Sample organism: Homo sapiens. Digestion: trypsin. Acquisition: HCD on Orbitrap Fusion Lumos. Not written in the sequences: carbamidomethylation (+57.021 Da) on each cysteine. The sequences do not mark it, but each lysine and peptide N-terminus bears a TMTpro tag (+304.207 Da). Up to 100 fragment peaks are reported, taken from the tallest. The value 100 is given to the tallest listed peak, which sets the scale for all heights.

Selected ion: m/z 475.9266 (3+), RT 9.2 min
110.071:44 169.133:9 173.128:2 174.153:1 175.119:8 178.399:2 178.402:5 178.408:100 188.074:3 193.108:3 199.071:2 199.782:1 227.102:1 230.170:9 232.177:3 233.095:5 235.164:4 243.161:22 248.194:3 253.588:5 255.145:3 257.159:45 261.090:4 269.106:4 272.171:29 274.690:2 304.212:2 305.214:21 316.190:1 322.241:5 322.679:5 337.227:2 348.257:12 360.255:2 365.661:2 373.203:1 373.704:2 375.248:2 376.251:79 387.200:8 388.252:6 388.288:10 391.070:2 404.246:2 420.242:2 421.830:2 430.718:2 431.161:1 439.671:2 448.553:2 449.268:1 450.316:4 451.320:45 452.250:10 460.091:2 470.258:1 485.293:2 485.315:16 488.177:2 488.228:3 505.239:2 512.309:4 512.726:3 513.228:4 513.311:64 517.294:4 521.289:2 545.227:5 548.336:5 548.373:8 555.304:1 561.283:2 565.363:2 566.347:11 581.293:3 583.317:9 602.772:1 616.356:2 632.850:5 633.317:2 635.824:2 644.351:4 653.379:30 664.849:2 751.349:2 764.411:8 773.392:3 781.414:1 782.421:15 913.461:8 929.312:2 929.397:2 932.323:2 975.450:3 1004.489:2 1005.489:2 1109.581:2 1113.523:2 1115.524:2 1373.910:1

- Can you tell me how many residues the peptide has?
  Length: 7 residues.

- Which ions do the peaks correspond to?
  451.320  y1 +K
566.347  y2 +D
653.379  y3 +S
782.421  y4 +E
913.461  y5 +M
376.251  b1 +A
513.311  b2 +H
257.159  b2^2+
644.351  b3 +M
322.679  b3^2+
773.392  b4 +E
387.200  b4^2+
430.718  b5^2+ +S
975.450  b6 +D
488.228  b6^2+
548.336  y2-H2O
764.411  y4-H2O
348.257  a1
485.315  a2
616.356  a3
233.095  int ME-CO
261.090  int ME
269.106  int HM
110.071  imm H
305.214  tag ion

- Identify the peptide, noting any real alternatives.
  AHMESDK
Assignment confidence: firm

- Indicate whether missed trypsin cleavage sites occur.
  No.

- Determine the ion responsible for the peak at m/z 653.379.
  m/z 653.379 is labelled y3, which refers to the last 3 residues (SDK), charge 1+.